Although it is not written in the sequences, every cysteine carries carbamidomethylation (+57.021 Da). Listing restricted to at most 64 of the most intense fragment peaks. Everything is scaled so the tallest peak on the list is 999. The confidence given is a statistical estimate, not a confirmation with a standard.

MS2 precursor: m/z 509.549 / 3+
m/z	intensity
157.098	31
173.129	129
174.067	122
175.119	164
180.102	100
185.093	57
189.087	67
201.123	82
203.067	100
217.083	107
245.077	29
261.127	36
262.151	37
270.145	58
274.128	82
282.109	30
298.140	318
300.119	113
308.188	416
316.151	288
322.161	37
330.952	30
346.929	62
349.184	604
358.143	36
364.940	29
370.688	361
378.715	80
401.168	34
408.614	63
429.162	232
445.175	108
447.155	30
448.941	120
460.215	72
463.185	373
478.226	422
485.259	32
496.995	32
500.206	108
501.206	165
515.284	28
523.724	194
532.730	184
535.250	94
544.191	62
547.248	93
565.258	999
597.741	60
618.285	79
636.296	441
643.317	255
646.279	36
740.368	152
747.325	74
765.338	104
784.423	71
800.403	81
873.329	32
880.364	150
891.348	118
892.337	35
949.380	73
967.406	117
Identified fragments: 565.258 y5+, 349.184 y3+, 636.296 y6+, 478.226 y4+, 463.185 b4+, 298.140 b3-H2O+, 316.151 b3+, 429.162 int(PSDE), 523.724 y10-H2O++, 532.730 y10++, 175.119 y1+, 880.364 y8+, 173.129 int(SL-CO), 891.348 b8+, 967.406 y9+, 300.119 int(PSD), 445.175 b4-H2O+, 217.083 int(SE), 765.338 y7+, 203.067 b2+, 547.248 y5-H2O+, 274.128 y5-H2O++, 201.123 int(SL), 618.285 y6-H2O+, 747.325 y7-H2O+, 949.380 y9-H2O+, 460.215 y4-H2O+, 189.087 int(SE-CO), 185.093 int(PS), 262.151 y2+, 261.127 int(LM[Oxidation]), 873.329 b8-H2O+, 157.098 int(PS-CO), 447.155 int(M[Oxidation]PSD), 282.109 int(PSD-H2O), 245.077 int(DE)
Leading candidate: DSLM[Oxidation]PSDEASESSR
ID confidence: very strong, 99%
Mods: oxidation on M4
Calculated monoisotopic mass: 1525.6202 Da
Backbone bonds with an ion: 12 of 13
Protein's organism: Homo sapiens
Neutral mass: 1525.625 Da
Order not shown by the fragments: D1-S2

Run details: The sample was prepared from Homo sapiens. The proteins had been digested by trypsin. For these spectra the fragmentation method was HCD.